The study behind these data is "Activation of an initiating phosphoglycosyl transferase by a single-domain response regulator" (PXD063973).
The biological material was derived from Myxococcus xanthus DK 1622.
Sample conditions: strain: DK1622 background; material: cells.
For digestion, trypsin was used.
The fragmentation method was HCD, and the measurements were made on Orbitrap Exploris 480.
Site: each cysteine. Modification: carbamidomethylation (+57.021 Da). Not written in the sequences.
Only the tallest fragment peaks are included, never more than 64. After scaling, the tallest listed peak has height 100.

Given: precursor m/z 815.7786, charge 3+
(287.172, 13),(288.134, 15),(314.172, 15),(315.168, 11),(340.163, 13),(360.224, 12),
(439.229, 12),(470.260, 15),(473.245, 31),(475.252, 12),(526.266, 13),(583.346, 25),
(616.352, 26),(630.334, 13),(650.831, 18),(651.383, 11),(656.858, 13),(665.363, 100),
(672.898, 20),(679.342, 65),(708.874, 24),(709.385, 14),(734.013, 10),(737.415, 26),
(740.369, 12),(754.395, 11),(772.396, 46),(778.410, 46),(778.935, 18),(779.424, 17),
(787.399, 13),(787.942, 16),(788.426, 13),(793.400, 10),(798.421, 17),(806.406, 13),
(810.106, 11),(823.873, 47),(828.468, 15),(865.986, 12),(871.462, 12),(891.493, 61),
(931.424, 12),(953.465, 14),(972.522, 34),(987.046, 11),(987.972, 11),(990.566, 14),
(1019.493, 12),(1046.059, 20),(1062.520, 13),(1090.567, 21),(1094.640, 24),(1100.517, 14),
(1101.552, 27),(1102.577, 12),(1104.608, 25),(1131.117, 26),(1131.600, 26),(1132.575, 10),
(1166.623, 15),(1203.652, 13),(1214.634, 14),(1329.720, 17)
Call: IAGLFERPPLHLETVGLEPGSGR (prob. 99%)
Formula: C110H177N31O32; Mass error: -1.5 ppm; Intensity explained: 34%; Cleavages seen: 12 of 22; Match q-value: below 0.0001; Taxon: Myxococcus xanthus; Order not shown by the fragments: F5-L10, L17-E18, P19-R23
Peak assignments: 473.245 (y5), 616.352 (b11++), 672.898 (b12++), 737.415 (b13++), 754.395 (y8-H2O), 772.396 (y8), 778.935 (b14-H2O++), 779.424 (b14-NH3++), 787.942 (b14++), 810.106 (precursor-NH3+++), 828.468 (b15-H2O++), 865.986 (b16++), 871.462 (y9), 972.522 (y10), 987.046 (b18++), 1046.059 (y19++), 1094.640 (b10), 1101.552 (y11), 1102.577 (y20++), 1131.117 (y21++), 1166.623 (y22++), 1214.634 (y12)